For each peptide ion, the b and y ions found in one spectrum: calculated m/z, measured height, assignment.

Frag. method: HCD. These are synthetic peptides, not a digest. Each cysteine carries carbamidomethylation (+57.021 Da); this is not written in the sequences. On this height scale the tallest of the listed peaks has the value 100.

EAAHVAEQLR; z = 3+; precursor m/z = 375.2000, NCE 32
144.6051 = 1 y2++
175.1190 = 100 y1
201.0870 = 5 b2
288.2030 = 81 y2
409.1830 = 3 b4
416.2616 = 77 y3
426.7379 = 15 y7++
475.2405 = 1 b9++
497.7751 = 1 y9++
508.2514 = 3 b5
545.3042 = 43 y4
579.2885 = 1 b6
616.3413 = 54 y5
715.4097 = 39 y6
852.4686 = 1 y7

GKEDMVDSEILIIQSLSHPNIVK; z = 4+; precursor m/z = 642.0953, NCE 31
147.1128 = 19 y1
186.1237 = 8 b2
246.1812 = 12 y2
388.1682 = 2 b7++
397.7296 = 6 y7++
412.5751 = 4 y11+++
430.1932 = 8 b4
450.2697 = 3 y12+++
454.2716 = 3 y8++
496.2055 = 5 b9++
497.7876 = 21 y9++
561.2337 = 14 b5
561.8170 = 40 y10++
570.3610 = 36 y5
618.3589 = 96 y11++
660.3021 = 13 b6
674.9010 = 100 y12++
707.4199 = 11 y6
731.4431 = 89 y13++
775.3291 = 18 b7
787.9850 = 26 y14++
794.4519 = 24 y7
829.9189 = 11 b15++
862.3611 = 7 b8
907.5359 = 9 y8
991.4037 = 50 b9
994.5680 = 33 y9
1104.4878 = 27 b10
1122.6266 = 13 y10
1217.5718 = 12 b11
1235.7107 = 10 y11

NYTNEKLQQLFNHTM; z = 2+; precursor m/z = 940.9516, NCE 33
278.1135 = 100 b2
379.1612 = 42 b3
388.1649 = 77 y3
502.2079 = 57 y4
622.2467 = 34 b5
649.2762 = 53 y5
750.3417 = 27 b6
802.3985 = 55 y13++
863.4258 = 38 b7
1018.4775 = 31 y8
1131.5615 = 46 y9
1259.6565 = 52 y10
1388.6991 = 32 y11
1493.7383 = 31 b12

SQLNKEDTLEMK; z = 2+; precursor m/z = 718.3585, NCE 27
147.1128 = 32 y1
216.0979 = 100 b2
278.1533 = 82 y2
329.1819 = 24 b3
407.1959 = 13 y3
408.1983 = 2 b7++
443.2249 = 8 b4
497.2497 = 2 y8++
515.2642 = 3 b9++
520.2800 = 7 y4
554.2712 = 14 y9++
579.7855 = 10 b10++
610.8132 = 44 y10++
621.3276 = 27 y5
674.8425 = 5 y11++
700.3624 = 13 b6
736.3546 = 19 y6
815.3893 = 22 b7
865.3972 = 44 y7
916.4371 = 11 b8
993.4921 = 26 y8
1029.5211 = 11 b9
1107.5350 = 54 y9
1158.5637 = 34 b10
1220.6191 = 38 y10
1289.6042 = 9 b11

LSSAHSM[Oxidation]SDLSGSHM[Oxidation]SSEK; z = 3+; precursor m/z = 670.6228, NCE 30
147.1128 = 37 y1
439.6873 = 26 y8++
466.6925 = 64 b9++
483.2033 = 66 y9++
539.7453 = 66 y10++
597.2549 = 22 y5
826.3380 = 71 y15++
878.3672 = 36 y8
905.3726 = 32 y17++
932.3778 = 100 b9
948.8885 = 36 y18++
965.3993 = 29 y9
1045.4619 = 30 b10

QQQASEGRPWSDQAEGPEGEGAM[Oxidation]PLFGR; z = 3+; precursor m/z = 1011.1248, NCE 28
175.1190 = 14 y1
232.1404 = 43 y2
257.1244 = 43 b2
379.2088 = 32 y3
385.1830 = 21 b3
492.2929 = 7 y4
589.3456 = 100 y5
638.8032 = 24 y12++
667.3139 = 18 y13++
736.3810 = 17 y6
807.4182 = 8 y7
864.4396 = 49 y8
885.4173 = 15 b8
993.4822 = 16 y9
1050.5037 = 43 y10
1168.5494 = 11 b10
1179.5463 = 13 y11
1180.5398 = 15 y22++
1276.5990 = 24 y12
1288.5771 = 11 y24++
1333.6205 = 33 y13
1370.6084 = 13 b12
1388.1250 = 11 y26++
1462.6631 = 9 y14
1661.7588 = 8 y16

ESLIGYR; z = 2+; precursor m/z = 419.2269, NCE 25
175.1190 = 5 y1
217.0819 = 4 b2
254.6475 = 4 y4++
311.1896 = 2 y5++
330.1660 = 3 b3
338.1823 = 5 y2
354.7056 = 1 y6++
395.2037 = 100 y3
443.2500 = 1 b4
500.2715 = 1 b5
508.2878 = 37 y4
621.3719 = 13 y5
708.4039 = 4 y6

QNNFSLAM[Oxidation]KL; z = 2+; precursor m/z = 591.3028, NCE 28
132.1019 = 10 y1
243.1088 = 22 b2
260.1969 = 53 y2
357.1517 = 13 b3
407.2323 = 31 y3
413.2306 = 3 y7++
478.2694 = 71 y4
504.2201 = 6 b4
525.7555 = 13 b9++
591.3535 = 62 y5
678.3855 = 100 y6
775.3734 = 4 b7
825.4539 = 30 y7
939.4968 = 38 y8
1050.5037 = 2 b9
1053.5398 = 13 y9

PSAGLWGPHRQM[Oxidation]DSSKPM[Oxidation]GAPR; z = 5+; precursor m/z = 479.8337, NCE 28
175.1190 = 5 y1
185.0921 = 14 b2
256.1292 = 4 b3
258.1427 = 3 y7+++
272.1717 = 3 y2
313.1506 = 13 b4
322.6629 = 21 y6++
400.2303 = 8 y4
426.2347 = 16 b5
430.2263 = 4 y8++
452.2272 = 3 b9++
473.7424 = 12 y9++
498.2380 = 10 y13+++
531.2559 = 8 y10++
543.9243 = 14 y14+++
576.2753 = 75 y15+++
595.2824 = 100 y16+++
644.3185 = 16 y6
657.3088 = 59 y17+++
669.3355 = 6 b7
714.0107 = 19 y19+++

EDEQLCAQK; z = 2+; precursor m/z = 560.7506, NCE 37
147.1128 = 58 y1
245.0768 = 31 b2
275.1714 = 29 y2
346.2085 = 62 y3
374.1194 = 3 b3
506.2391 = 100 y4
619.3232 = 75 y5
747.3818 = 17 y6
876.4244 = 13 y7
991.4513 = 4 y8